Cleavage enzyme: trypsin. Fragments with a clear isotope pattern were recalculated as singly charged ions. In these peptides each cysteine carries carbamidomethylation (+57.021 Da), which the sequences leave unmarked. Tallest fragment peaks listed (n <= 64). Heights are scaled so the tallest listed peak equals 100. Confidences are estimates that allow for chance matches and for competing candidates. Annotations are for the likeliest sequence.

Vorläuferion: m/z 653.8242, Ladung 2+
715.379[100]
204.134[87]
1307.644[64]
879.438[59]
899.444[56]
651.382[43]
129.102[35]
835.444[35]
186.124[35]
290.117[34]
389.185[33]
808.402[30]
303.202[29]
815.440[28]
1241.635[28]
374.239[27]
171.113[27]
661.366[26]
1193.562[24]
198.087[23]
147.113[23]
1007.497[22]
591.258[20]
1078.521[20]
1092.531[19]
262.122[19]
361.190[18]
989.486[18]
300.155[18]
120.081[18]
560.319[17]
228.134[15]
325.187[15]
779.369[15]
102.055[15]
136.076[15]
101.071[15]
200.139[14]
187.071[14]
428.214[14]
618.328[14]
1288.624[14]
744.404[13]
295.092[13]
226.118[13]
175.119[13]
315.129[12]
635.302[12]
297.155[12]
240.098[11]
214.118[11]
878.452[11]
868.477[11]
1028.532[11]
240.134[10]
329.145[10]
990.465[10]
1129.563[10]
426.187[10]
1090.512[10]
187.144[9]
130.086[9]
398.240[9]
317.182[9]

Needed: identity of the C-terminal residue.
Lysine (K).

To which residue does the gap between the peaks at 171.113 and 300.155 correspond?
The gap comes to 129.042. The residue that fits is glutamate (E), residue mass 129.043.

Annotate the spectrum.
101.071 (Imm-Q), 102.055 (Imm-E), 129.102 (y1-H2O+), 130.086 (y1-NH3+), 147.113 (y1+), 171.113 (b2+), 186.124 (y2-H2O+), 204.134 (y2+), 228.134 (internal-AVG), 300.155 (b3+), 303.202 (y3+), 315.129 (internal-GEQ), 329.145 (internal-EQA), 374.239 (y4+), 428.214 (b4+), 560.319 (y5+), 661.366 (y6+), 744.404 (y7-CH4SO+), 808.402 (y7+), 815.440 (y8-CH4SO+), 879.438 (y8+), 989.486 (y9-H2O+), 990.465 (y9-NH3+), 1007.497 (y9+), 1129.563 (y11-CH4SO+), 1193.562 (y11+)

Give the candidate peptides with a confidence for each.
LGEQAM(ox)TWAVGK
Posterior probability: 99%

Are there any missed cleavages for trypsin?
No site was missed.